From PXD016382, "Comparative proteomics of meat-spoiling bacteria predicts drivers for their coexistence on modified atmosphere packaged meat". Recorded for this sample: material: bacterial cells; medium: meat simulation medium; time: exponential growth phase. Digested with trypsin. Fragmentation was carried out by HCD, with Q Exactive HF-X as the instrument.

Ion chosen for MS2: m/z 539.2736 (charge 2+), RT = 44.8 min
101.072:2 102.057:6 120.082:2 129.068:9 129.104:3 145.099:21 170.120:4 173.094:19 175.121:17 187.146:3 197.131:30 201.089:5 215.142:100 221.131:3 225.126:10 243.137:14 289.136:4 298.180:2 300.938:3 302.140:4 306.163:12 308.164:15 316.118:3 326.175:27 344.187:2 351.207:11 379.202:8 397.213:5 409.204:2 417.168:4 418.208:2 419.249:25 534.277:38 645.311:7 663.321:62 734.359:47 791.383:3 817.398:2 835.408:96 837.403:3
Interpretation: EITAEDIMR
Certainty: 0.99
Modified residues: none
Matched intensity: 84%
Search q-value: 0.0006
Observed mass: 1076.533 Da
Peaks accounted for: {"y(1)": 175.121, "y(2)": 306.163, "y(3)": 419.249, "y(4)": 534.277, "y(5)": 663.321, "y(6)": 734.359, "y(7)": 835.408, "y(7)^2": 418.208, "b(2)": 243.137, "b(3)": 344.187, "y(2)-NH3": 289.136, "y(5)-H2O": 645.311, "y(7)-H2O": 817.398, "y(7)-H2O^2": 409.204, "b(2)-H2O": 225.126, "b(3)-H2O": 326.175, "b(4)-H2O": 397.213, "a(1)": 102.057, "a(2)": 215.142, "TA-CO internal": 145.099, "TA internal": 173.094, "AE internal": 201.089, "TAE internal": 302.140, "AED internal": 316.118, "TAED internal": 417.168}